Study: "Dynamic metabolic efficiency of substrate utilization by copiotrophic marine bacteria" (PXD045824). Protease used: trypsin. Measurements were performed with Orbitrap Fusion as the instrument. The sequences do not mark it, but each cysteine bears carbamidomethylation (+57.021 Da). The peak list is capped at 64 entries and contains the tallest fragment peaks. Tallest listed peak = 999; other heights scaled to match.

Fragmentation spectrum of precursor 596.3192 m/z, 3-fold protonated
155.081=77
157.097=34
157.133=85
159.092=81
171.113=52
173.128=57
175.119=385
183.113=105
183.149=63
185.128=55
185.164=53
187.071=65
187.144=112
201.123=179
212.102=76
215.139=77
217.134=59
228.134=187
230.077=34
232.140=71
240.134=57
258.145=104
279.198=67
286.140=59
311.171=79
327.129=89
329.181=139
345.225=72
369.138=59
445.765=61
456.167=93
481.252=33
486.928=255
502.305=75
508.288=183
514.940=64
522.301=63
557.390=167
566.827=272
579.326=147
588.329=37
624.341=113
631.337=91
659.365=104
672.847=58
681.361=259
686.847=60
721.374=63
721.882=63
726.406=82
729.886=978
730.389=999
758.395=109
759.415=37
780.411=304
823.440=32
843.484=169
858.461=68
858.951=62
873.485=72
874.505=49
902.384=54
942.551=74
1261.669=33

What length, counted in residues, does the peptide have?
Peptide length = 16 residues.

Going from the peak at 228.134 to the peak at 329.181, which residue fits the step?
The residue mass of threonine (T) is 101.048, which matches the gap of 101.047.

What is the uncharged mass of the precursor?
The expression (m/z − 1.00728) × 3 evaluates to 1785.936 Da.

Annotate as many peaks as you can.
175.119: y1 +R; 557.390: y4 +ILR; 279.198: y4^2+; 445.765: y7^2+ +FAD; 502.305: y8^2+ +I; 566.827: y9^2+ +E; 624.341: y10^2+ +D; 681.361: y11^2+ +N; 729.886: y12^2+ +P; 780.411: y13^2+ +T; 858.461: y15^2+ +GV; 228.134: b3 +AGV; 329.181: b4 +T; 873.485: y7-17; 672.847: y11-17^2+; 721.374: y12-17^2+; 311.171: b4-18; 157.097: GV internal; 173.128: VT-28 internal; 183.113: VT-18 internal; 187.071: AD internal; 201.123: VT internal; 212.102: PN internal; 230.077: ND internal; 240.134: GVT-18 internal; 258.145: GVT internal; 327.129: PND internal; 730.389: y12^2+ M+1

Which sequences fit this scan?
AGVTPNDEIFADILRR
Certainty: 0.99

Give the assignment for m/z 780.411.
At m/z 780.411: y13^2+, corresponding to the last 13 residues (TPNDEIFADILRR), charge 2+.

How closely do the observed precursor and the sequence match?
The mass error is -0.9 ppm, as the calculated m/z is 596.3197.

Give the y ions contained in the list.
y1, y4, y7, y8, y9, y10, y11, y12, y13 and y15.

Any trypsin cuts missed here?
1; cleavage was missed after R15.